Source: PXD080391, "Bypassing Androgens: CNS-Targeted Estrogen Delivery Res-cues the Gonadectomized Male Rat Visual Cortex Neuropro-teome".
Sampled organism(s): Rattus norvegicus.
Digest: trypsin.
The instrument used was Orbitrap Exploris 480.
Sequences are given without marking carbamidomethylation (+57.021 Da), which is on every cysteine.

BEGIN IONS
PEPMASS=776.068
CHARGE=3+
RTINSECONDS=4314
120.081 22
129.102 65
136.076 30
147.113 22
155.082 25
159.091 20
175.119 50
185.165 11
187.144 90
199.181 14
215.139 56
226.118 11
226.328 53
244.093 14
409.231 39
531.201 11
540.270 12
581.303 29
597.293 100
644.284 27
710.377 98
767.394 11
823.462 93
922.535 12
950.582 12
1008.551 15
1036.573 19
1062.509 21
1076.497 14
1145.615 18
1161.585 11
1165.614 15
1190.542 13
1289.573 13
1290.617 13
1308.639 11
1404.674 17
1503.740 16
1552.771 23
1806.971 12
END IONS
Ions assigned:
  175.119 y1
  187.144 a2
  215.139 b2
  244.093 int EN
  409.231 y3
  540.270 y4
  597.293 y5
  710.377 y6
  823.462 y7
  922.535 y8
  1036.573 y9
  1062.509 b10
  1161.585 b11
  1165.614 y10
  1290.617 b12
  1404.674 b13
  1503.740 b14
Likeliest peptide: TIIDKSSEMGVENVILGMPHR
Match probability: 0.99
Elemental formula: C99H168N28O32S2; Calculated monoisotopic mass: 2325.1821 Da; Share of listed intensity explained: 58%; Bond coverage: 11 of 20; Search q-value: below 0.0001; Protein: 2-oxoglutarate dehydrogenase-like, mitochondrial (Ogdhl, D3ZQD3); Position in protein: 279-299; Protein's organism: Rattus norvegicus; Precursor neutral mass: 2325.182 Da; Stretches of unproven order: T1-I2, I3-G10, P19-H20